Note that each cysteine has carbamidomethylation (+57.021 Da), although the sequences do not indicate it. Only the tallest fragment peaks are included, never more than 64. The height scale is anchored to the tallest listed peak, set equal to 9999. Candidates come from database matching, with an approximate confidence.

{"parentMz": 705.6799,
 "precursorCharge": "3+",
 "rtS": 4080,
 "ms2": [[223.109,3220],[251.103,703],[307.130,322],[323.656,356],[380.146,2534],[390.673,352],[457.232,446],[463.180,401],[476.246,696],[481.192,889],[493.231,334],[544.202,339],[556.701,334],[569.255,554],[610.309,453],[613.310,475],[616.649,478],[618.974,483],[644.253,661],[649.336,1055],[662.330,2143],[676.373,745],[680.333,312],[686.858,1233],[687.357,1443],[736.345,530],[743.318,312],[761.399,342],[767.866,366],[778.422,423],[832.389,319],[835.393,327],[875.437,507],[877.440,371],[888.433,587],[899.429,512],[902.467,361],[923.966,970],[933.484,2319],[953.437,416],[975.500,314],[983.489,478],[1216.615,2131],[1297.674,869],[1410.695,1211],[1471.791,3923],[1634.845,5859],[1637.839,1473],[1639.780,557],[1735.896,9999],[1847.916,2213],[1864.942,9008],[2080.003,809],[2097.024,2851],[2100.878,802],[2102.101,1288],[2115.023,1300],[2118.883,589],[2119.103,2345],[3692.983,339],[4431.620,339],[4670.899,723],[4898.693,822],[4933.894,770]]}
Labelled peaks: 476.246 y4 | 662.330 y5 +W | 761.399 y6 +V | 875.437 y7 +N | 1216.615 y10 +PPF | 686.858 y11++ +R | 1471.791 y12 +V | 1634.845 y13 +Y | 1735.896 y14 +T | 1864.942 y15 +E | 251.103 b2 +SY | 380.146 b3 +E | 481.192 b4 +T | 644.253 b5 +Y | 743.318 b6 +V | 899.429 b7 +R | 1639.780 b13 | 1847.916 y15-NH3 | 923.966 y15-H2O++ | 463.180 b4-H2O | 223.109 a2 | 2115.023 precursor | 493.231 int ETYV | 687.357 y11++ isotope
Sequence: SYETYVRPPFNVWTEAR
Chance of being right: 99%
Could also be: n/a
Mods: none | Molecular formula: C98H139N25O28 | Calculated monoisotopic mass: 2114.0221 Da | Error: -2.0 ppm | Share of listed intensity explained: 64% | Backbone bonds with an ion: 10 of 16 | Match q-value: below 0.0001

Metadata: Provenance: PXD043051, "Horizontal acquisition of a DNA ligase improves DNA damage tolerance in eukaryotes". Sample species: Adineta vaga. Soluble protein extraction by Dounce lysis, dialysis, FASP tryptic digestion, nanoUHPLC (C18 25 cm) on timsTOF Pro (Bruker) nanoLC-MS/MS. The sample: material: whole animal soluble protein extract. The digestion used trypsin. The spectra were recorded on timsTOF Pro.